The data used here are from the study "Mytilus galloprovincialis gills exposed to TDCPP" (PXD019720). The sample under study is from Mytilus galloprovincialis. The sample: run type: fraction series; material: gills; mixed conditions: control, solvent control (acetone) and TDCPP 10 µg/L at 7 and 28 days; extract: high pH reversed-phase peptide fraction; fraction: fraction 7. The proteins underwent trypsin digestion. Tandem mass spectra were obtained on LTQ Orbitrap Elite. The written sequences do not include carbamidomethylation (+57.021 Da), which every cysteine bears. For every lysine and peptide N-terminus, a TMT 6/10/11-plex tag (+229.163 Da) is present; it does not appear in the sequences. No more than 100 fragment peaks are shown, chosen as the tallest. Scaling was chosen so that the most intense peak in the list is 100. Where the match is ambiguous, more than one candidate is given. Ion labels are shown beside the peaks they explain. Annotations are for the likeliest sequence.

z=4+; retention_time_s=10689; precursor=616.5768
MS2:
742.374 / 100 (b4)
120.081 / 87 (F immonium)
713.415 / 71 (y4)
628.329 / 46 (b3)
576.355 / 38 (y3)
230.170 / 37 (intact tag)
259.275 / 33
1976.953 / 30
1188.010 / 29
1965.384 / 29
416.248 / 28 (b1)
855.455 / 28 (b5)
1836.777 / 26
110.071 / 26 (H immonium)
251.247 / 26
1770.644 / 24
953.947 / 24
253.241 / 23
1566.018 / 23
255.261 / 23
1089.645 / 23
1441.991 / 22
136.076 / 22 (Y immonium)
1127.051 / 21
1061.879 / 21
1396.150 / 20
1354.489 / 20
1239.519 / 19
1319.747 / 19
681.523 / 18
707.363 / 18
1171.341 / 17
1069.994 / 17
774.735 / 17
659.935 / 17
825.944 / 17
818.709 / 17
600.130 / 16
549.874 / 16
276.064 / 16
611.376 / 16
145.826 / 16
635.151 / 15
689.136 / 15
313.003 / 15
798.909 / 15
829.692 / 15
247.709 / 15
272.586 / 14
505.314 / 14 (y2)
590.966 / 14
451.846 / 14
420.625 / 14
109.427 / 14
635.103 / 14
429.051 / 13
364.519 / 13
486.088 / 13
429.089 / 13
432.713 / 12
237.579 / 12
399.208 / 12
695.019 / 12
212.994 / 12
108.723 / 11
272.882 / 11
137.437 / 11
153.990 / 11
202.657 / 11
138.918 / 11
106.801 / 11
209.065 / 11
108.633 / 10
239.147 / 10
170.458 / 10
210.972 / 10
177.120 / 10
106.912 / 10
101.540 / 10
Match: WPDNIFPGYGFNLHAEK, 90%
PTMs: only the fixed ones; Calculated monoisotopic mass: 2462.2789 Da; Matched intensity: 31%; Source protein: Na(+)/H(+) exchange regulatory cofactor NHE-RF1 (MGAL_10B090183, A0A8B6EU84); Protein positions: 16-32; Species: Mytilus galloprovincialis; Measured neutral mass: 2462.278 Da; Order taken from the database: P2-D3, F6-L13, E16-K17